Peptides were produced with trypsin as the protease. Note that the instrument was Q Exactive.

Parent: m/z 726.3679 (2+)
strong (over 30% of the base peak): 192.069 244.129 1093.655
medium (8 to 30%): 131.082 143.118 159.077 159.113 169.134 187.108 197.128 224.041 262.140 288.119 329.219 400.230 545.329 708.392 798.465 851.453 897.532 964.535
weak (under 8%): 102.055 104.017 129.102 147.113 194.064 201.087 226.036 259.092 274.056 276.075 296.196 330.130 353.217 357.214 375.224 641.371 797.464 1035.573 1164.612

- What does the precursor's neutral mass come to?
  1450.721 Da, which is the difference m/z − 1.00728 multiplied by 2.

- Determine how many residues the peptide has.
  Residues: 13.

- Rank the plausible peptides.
  SAEEALE(me)YGLIDK (good, 90%)

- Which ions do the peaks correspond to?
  [(102.055, "imm E"), (129.102, "y1-H2O"), (131.082, "a2"), (147.113, "y1"), (159.077, "b2"), (244.129, "y2-H2O"), (262.140, "y2"), (288.119, "b3"), (330.130, "internal AEE"), (357.214, "y3-H2O"), (375.224, "y3"), (545.329, "y5"), (708.392, "y6"), (851.453, "y7"), (964.535, "y8"), (1035.573, "y9"), (1164.612, "y10")]

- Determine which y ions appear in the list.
  y1, y2, y3, y5, y6, y7, y8, y9 and y10.